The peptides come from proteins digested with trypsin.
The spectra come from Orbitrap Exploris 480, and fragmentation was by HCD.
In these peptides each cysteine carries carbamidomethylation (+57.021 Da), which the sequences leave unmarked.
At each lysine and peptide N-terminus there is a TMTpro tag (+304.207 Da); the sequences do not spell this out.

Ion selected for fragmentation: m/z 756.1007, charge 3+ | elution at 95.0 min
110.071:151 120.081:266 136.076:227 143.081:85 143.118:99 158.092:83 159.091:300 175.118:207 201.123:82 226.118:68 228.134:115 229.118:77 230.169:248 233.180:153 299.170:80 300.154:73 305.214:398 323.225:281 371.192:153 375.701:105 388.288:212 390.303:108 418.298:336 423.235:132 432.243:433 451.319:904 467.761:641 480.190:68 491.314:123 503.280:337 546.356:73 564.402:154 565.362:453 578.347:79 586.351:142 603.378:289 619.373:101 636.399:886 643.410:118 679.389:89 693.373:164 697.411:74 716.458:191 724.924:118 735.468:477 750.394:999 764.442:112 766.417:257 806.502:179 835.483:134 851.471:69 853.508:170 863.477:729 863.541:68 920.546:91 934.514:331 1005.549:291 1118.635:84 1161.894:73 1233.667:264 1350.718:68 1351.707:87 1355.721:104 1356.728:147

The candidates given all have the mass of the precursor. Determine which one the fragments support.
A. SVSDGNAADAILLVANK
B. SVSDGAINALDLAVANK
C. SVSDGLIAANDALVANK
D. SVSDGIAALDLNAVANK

Option D. Matches (b and y ions) = 8 for A, 10 for B, 10 for C and 15 for D.

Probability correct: 99%
Peaks accounted for: 143.081 -> int(AA); 201.123 -> int(LD-CO); 228.134 -> int(LN); 229.118 -> int(LD); 299.170 -> int(LNA); 300.154 -> int(ALD); 305.214 -> intact tag; 371.192 -> int(AALD); 451.319 -> y_1; 491.314 -> b_2; 565.362 -> y_2; 578.347 -> b_3; 619.373 -> y_3-NH3; 636.399 -> y_3; 693.373 -> b_4; 735.468 -> y_4; 750.394 -> b_5; 806.502 -> y_5; 835.483 -> a_6; 863.477 -> b_6; 920.546 -> y_6; 934.514 -> b_7; 1005.549 -> b_8; 1118.635 -> b_9; 1233.667 -> b_10